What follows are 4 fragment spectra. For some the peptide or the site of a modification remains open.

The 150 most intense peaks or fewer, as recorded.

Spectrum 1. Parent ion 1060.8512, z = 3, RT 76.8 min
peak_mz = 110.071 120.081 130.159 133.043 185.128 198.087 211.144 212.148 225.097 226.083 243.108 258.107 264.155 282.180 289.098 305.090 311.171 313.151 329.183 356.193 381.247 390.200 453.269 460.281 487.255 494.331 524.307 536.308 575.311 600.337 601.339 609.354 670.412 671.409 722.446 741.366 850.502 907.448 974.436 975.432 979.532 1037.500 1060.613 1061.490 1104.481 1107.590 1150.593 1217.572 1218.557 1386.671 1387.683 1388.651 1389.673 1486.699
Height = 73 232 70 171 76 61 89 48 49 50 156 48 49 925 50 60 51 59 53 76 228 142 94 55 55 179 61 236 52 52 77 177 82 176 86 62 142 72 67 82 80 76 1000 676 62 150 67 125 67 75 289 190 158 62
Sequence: QNIAETLHFLLC[Carbamidomethyl]GASNGSC[Carbamidomethyl]QEQIDLVPR[Label:13C(6)15N(4)], probability 90%
Chemical formula: C128[13C]6H216N36[15N]4O45S2
Monoisotopic mass: 3179.5367 Da
Protein: E3 ubiquitin-protein ligase TRIP12 (TRIP12, Q14669)
Neutral mass: 3179.532 Da
Fragment matches: 185.13 y1, 282.18 y2, 381.25 y3, 494.33 y4, 609.35 y5, 722.45 y6, 850.50 y7, 979.53 y8, 1107.59 y9, 243.11 b2, 356.19 b3, 907.45 b8, 225.10 b2-H2O, 226.08 b2-NH3, 1037.50 b9-NH3, 1150.59 b10-NH3, 575.31 b10-H2O^2+, 258.11 internal-QE, 289.10 internal-C[Carbamidomethyl]Q, 305.09 internal-GSC[Carbamidomethyl], 110.07 imm H, 120.08 imm F, 133.04 imm C(cam)

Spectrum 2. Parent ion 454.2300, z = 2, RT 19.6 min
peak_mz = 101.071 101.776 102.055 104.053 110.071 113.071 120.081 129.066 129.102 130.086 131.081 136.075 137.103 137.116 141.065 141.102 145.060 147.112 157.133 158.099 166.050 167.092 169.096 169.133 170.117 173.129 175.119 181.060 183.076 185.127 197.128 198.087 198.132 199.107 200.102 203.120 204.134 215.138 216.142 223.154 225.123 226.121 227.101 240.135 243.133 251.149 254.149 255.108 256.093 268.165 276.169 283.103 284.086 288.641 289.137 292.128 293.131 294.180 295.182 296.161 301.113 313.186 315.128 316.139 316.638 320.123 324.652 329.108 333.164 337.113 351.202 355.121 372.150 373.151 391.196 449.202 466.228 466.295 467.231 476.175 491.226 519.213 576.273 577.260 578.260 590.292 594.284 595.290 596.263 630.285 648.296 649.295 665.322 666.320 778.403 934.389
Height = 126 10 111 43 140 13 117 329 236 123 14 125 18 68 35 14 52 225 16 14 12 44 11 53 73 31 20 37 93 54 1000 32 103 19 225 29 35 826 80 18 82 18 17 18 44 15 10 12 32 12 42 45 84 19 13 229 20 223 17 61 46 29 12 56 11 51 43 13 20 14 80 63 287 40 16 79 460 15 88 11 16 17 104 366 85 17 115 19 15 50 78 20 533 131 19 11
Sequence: EIAQD[Carbamidomethyl]FK, probability 75%
Neutral mass: 906.445 Da
Fragment matches: 147.11 y1, 294.18 y2, 466.23 y3, 594.28 y4, 665.32 y5, 333.16 y5^2+, 778.40 y6, 243.13 b2, 129.10 y1-H2O, 130.09 y1-NH3, 276.17 y2-H2O, 449.20 y3-NH3, 576.27 y4-H2O, 577.26 y4-NH3, 288.64 y4-H2O^2+, 648.30 y5-NH3, 324.65 y5-NH3^2+, 225.12 b2-H2O, 296.16 b3-H2O, 596.26 b5-H2O, 102.06 a1, 215.14 a2, 157.13 internal-IA-CO, 185.13 internal-IA, 200.10 internal-AQ, 292.13 internal-D[Carbamidomethyl]F-CO, 301.11 internal-QD[Carbamidomethyl], 313.19 internal-IAQ, 320.12 internal-D[Carbamidomethyl]F, 372.15 internal-AQD[Carbamidomethyl], 101.07 imm Q, 120.08 imm F, 216.14 a2 isotope, 293.13 internal-D[Carbamidomethyl]F-CO isotope, 295.18 y2 isotope, 373.15 internal-AQD[Carbamidomethyl] isotope, 467.23 y3 isotope, 578.26 y4-NH3 isotope, 595.29 y4 isotope, 649.30 y5-NH3 isotope, 666.32 y5 isotope

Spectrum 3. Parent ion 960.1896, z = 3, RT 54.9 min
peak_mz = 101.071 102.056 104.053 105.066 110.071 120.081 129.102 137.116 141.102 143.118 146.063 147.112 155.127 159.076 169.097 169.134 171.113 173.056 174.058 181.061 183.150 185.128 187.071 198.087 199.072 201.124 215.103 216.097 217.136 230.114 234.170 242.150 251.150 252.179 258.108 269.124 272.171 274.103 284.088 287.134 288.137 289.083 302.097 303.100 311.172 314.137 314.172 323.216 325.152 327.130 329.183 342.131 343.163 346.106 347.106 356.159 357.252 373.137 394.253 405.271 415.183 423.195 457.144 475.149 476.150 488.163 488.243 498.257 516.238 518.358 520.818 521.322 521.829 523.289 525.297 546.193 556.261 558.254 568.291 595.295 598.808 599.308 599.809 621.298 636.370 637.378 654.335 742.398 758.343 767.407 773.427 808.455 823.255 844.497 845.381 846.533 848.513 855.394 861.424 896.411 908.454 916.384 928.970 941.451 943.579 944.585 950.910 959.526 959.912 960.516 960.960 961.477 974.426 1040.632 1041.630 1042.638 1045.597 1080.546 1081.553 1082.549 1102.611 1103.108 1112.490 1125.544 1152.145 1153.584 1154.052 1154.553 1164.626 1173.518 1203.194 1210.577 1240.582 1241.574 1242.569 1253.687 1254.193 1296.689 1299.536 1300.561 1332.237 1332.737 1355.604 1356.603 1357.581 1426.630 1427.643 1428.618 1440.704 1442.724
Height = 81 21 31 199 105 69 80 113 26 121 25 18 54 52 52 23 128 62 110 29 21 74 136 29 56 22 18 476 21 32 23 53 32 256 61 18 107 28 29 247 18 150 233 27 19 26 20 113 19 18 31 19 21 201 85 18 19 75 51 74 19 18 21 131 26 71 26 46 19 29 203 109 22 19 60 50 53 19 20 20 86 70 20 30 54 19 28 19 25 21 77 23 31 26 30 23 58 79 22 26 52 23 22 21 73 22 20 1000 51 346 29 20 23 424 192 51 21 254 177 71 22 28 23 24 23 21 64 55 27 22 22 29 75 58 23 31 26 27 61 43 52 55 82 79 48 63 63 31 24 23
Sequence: SQASTTVDINTQVEK[Label:13C(6)15N(2)]EVPPGSAIIHIK[Label:13C(6)15N(2)], probability 90%
Chemical formula: C112[13C]12H208N30[15N]4O43
Monoisotopic mass: 2877.5418 Da
Protein: Mediator of DNA damage checkpoint protein 1 (MDC1, Q14676)
Neutral mass: 2877.547 Da
Fragment matches: 155.13 y1, 405.27 y3, 518.36 y4, 846.53 y8, 943.58 y9, 1040.63 y10, 520.82 y10^2+, 1102.61 y20^2+, 1152.15 y21^2+, 1296.69 y24^2+, 1332.24 y25^2+, 216.10 b2, 287.13 b3, 137.12 y1-H2O, 198.09 b2-H2O, 199.07 b2-NH3, 269.12 b3-H2O, 356.16 b4-H2O, 558.25 b6-H2O, 861.42 b16-H2O^2+, 1080.55 b21-NH3^2+, 311.17 internal-INT-H2O, 329.18 internal-INT, 343.16 internal-DIN, 523.29 internal-PPGSAI, 101.07 imm Q, 102.06 imm E, 110.07 imm H, 288.14 b3 isotope, 521.32 y10^2+ isotope, 521.83 y10^2+ 2nd isotope, 944.59 y9 isotope, 1041.63 y10 isotope, 1042.64 y10 2nd isotope, 1103.11 y20^2+ isotope, 1332.74 y25^2+ isotope

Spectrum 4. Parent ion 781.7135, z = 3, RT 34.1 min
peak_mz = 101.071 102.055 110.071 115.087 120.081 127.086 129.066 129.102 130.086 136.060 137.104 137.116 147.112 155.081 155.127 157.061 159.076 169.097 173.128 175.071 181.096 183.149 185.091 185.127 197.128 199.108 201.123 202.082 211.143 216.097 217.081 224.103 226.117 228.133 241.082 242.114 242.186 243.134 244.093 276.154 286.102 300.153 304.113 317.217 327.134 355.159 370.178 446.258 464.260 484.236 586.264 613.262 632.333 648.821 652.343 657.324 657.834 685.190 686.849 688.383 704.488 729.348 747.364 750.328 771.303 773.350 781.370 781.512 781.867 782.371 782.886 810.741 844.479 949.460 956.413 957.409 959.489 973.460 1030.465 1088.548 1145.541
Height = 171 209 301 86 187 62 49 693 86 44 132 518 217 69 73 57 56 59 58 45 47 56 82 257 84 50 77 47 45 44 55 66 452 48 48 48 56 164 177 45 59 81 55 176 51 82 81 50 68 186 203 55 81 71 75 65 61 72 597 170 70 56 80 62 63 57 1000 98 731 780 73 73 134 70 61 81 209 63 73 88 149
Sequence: IKNENTE[Carbamidomethyl]GSPQEDGVELEGLK, probability 30%; alternatively IKNE[Carbamidomethyl]NTEGSPQEDGVELEGLK, probability 30%; alternatively [Carbamidomethyl]-IKNENTEGSPQEDGVELEGLK, probability 5%
Neutral mass: 2342.119 Da
Fragment matches for the leading candidate: 147.11 y1, 317.22 y3, 446.26 y4, 688.38 y6, 844.48 y8, 959.49 y9, 1088.55 y10, 657.32 y12^2+, 729.35 y14^2+, 242.19 b2, 243.13 b4^2+, 1030.47 b9, 750.33 b13^2+, 949.46 b17^2+, 129.10 y1-H2O, 130.09 y1-NH3, 648.82 y12-NH3^2+, 101.07 imm Q, 102.06 imm E

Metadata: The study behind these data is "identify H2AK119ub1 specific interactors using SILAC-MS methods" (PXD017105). In terms of species, the sample is from Homo sapiens. The study seeks nuclear proteins that bind specifically to nucleosomes carrying H2A lysine 119 monoubiquitination. Immobilised unmodified H2A or H2AK119ub1 mononucleosomes were incubated with SILAC light or heavy 293T nuclear extracts, and the pull-downs were combined and analysed in forward and label-swapped reverse experiments, each in duplicate. Sample details: strain: HEK293T; material: nuclear extract pull-down; extract: mononucleosome pull-down, in-gel digest; bait: H2AK119ub1 mononucleosome and unmodified H2A mononucleosome mixed. Digestion protease: trypsin. These are HCD spectra acquired on Q Exactive.